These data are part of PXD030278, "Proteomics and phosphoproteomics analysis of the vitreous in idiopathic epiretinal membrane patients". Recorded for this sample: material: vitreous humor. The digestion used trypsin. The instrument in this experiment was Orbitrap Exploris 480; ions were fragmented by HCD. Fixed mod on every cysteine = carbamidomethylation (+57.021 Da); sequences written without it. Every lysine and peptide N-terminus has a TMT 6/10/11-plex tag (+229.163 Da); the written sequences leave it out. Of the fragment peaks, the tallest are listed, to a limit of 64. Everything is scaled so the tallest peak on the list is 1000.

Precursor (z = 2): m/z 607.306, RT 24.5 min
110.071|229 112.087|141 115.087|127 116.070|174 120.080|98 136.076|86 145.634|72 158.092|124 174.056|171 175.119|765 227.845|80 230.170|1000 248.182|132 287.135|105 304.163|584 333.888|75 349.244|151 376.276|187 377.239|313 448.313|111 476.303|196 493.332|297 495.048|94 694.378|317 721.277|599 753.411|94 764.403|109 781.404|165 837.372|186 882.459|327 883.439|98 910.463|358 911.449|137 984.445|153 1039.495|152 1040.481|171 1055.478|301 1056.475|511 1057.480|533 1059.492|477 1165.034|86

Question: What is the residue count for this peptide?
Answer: Number of residues: 7.

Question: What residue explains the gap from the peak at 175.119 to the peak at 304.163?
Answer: They sit 129.044 apart, and that matches glutamate (E) (residue mass 129.043).

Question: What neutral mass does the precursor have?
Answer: Neutral mass: 1212.597 Da; formula: (m/z − 1.00728) × 2.

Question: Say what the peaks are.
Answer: 175.119 (y1+ +R), 304.163 (y2+ +E), 837.372 (y6+), 377.239 (b1+ +F), 476.303 (b2+ +V), 694.378 (b3+ +W[Dioxidation]), 781.404 (b4+ +S), 910.463 (b5+ +E), 1039.495 (b6+ +E), 158.092 (y1-NH3+), 287.135 (y2-NH3+), 721.277 (y5-NH3+), 349.244 (a1+), 448.313 (a2+), 753.411 (a4+), 882.459 (a5+), 112.087 (R-NH3 immonium), 120.080 (F immonium), 230.170 (intact tag)

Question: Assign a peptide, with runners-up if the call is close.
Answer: FVW[Dioxidation]SEER
Confidence in the match: fairly confident

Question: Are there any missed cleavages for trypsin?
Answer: It has none.

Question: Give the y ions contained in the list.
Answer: y1, y2 and y6.

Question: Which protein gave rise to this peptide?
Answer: Protein shisa-5 (SHISA5, Q8N114), residues 65 to 71.

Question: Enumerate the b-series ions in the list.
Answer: b1, b2, b3, b4, b5 and b6.